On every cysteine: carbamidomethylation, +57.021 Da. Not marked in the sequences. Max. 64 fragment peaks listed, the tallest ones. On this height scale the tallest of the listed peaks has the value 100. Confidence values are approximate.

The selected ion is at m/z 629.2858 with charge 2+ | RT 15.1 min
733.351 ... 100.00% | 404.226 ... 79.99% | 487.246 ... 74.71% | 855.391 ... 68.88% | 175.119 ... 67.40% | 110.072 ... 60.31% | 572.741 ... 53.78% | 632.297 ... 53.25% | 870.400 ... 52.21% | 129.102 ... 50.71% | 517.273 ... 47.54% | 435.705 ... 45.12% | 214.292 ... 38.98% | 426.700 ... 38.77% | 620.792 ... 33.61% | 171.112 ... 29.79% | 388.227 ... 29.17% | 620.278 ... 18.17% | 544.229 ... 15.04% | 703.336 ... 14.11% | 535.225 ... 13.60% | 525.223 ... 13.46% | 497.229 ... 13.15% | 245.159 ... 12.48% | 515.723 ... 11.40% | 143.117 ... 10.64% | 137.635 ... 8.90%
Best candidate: LGGCHTN(deam)EVNR
Certainty: high, 95%
Modified residues: deamidation on N7; Elemental formula: C49H80N18O19S; Error: +0.2 ppm; Precursor neutral mass: 1256.557 Da
Peak assignments:
| m/z | ion |
|---|---|
| 175.119 | y1 |
| 388.227 | y3 |
| 517.273 | y4 |
| 632.297 | y5 |
| 733.351 | y6 |
| 870.400 | y7 |
| 435.705 | y7^2 |
| 515.723 | y8^2 |
| 544.229 | y9^2 |
| 572.741 | y10^2 |
| 171.112 | b2 |
| 525.223 | b5 |
| 426.700 | y7-H2O^2 |
| 535.225 | y9-H2O^2 |
| 143.117 | a2 |
| 497.229 | a5 |
| 620.278 | parent-H2O^2 |
| 110.072 | immonium H |

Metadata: This sample is of Dreissena polymorpha origin. The proteins underwent trypsin digestion. Analysis was carried out on Q Exactive.